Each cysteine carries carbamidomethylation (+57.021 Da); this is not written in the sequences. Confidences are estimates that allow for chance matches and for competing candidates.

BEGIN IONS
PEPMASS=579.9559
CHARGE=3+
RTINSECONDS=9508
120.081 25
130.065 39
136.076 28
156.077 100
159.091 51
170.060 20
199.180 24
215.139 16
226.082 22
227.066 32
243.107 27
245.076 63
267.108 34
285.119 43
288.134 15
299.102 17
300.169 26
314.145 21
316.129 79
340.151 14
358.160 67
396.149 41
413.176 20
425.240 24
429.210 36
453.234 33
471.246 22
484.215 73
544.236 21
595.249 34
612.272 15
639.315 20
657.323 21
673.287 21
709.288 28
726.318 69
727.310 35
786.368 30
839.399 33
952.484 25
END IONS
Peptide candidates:
  EDLIWELLNQAQEH (prob. 0.99)
Modifications: none
Calculated mass: 1736.8370 Da
Error: +5.1 ppm
Intensity explained: 79%
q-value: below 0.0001
Protein match: Serotransferrin (TF, P02787)
Position in protein: 279-292
Precursor neutral mass: 1736.846 Da
Peptide ends: one end was not made by the enzyme
Explained peaks:
- y1, 156.077
- imm(W), 159.091
- b2-H2O, 227.066
- int(NQ), 243.107
- b2, 245.076
- y2-H2O, 267.108
- y2, 285.119
- int(WE-CO), 288.134
- int(IW), 300.169
- int(NQA), 314.145
- int(WE), 316.129
- b3-H2O, 340.151
- b3, 358.160
- y3-NH3, 396.149
- y3, 413.176
- int(IWE), 429.210
- b4-H2O, 453.234
- b4, 471.246
- y4, 484.215
- y5-NH3, 595.249
- y5, 612.272
- b5-H2O, 639.315
- b5, 657.323
- y6-NH3, 709.288
- y6, 726.318
- b6, 786.368
- y7, 839.399
- y8, 952.484

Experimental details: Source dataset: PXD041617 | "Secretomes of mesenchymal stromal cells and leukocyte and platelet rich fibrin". This one is from Homo sapiens. Sample conditions: material: L-PRF conditioned medium; extract: conditioned medium, 3 kDa ultrafiltration. The proteins had been digested by trypsin. MS2 spectra: HCD, acquired on LTQ Orbitrap Elite.